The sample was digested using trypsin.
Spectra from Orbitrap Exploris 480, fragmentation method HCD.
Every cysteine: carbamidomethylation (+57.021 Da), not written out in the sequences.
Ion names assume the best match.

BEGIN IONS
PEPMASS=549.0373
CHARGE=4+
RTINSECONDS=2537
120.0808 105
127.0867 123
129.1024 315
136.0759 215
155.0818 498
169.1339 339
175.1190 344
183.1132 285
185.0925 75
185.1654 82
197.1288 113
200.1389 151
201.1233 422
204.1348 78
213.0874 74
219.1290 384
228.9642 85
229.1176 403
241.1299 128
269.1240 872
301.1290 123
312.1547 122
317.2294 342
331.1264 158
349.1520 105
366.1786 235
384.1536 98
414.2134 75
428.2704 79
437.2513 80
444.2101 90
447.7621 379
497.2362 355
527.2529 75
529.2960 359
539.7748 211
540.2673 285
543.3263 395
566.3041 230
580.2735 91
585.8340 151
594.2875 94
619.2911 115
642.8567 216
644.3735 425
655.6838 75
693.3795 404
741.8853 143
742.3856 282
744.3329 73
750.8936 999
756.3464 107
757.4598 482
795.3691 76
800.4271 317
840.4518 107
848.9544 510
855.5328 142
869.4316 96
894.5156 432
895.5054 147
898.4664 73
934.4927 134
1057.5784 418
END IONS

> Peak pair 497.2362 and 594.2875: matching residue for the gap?
It works out to 97.0513, which fits proline (P) (residue mass 97.0528).

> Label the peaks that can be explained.
175.1190 y_1; 317.2294 y_2; 543.3263 y_4; 644.3735 y_5; 757.4598 y_6; 894.5156 y_7; 447.7621 y_7^2; 1057.5784 y_8; 529.2960 y_8^2; 585.8340 y_9^2; 642.8567 y_10^2; 693.3795 y_11^2; 750.8936 y_12^2; 800.4271 y_13^2; 848.9544 y_14^2; 566.3041 y_14^3; 934.4927 y_16^2; 655.6838 y_17^3; 229.1176 b_2; 497.2362 b_5; 594.2875 b_6; 741.8853 y_12-H2O^2; 742.3856 y_12-NH3^2; 201.1233 a_2; 127.0867 internal PG-CO; 155.0818 internal PG; 169.1339 internal PV-CO; 185.0925 internal DP-CO; 197.1288 internal PV; 213.0874 internal DP; 269.1240 internal PGN; 301.1290 internal YH; 312.1547 internal PVD; 331.1264 internal DTN; 366.1786 internal PGNP; 384.1536 internal DPGN; 414.2134 internal IYH; 444.2101 internal DTNI; 580.2735 internal PGNPVD; 136.0759 imm. Y

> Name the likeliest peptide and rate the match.
IDPGNPVDTNIYHLTPEK[+14.0157]R
Confidence in the match: fairly high
Close rivals: none found

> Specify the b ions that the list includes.
b2, b5 and b6.